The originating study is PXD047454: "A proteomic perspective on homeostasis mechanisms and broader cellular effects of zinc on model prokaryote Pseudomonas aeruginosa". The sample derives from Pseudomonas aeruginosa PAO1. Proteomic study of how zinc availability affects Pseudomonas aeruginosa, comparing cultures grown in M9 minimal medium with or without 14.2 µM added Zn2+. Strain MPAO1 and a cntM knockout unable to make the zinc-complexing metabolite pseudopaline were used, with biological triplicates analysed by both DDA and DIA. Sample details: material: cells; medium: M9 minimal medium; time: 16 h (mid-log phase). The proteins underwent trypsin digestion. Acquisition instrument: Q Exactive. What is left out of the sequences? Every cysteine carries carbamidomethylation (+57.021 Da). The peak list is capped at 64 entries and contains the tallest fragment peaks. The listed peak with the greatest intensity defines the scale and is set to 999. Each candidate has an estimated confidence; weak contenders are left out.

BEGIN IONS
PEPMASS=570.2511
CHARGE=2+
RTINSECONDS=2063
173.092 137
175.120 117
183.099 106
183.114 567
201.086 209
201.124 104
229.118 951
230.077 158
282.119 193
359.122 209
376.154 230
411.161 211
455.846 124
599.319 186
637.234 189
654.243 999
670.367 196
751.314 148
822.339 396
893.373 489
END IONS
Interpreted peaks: 282.119 is b3, 411.161 is b4, 654.243 is b6, 376.154 is b7^2, 822.339 is b8, 893.373 is b9, 229.118 is y2-H2O, 173.092 is AE-CO internal, 201.086 is AE internal
ID: SGHENEPAAEV 99%
Elemental formula: C46H70N14O20; Calculated mass: 1138.4891 Da; Mass error: -1.3 ppm; Matched intensity: 64%; Bonds covered: 6 of 10; Protein match: Flotillin family protein (PA3729, Q9HXR3); Protein's organism: Pseudomonas aeruginosa; Precursor neutral mass: 1138.488 Da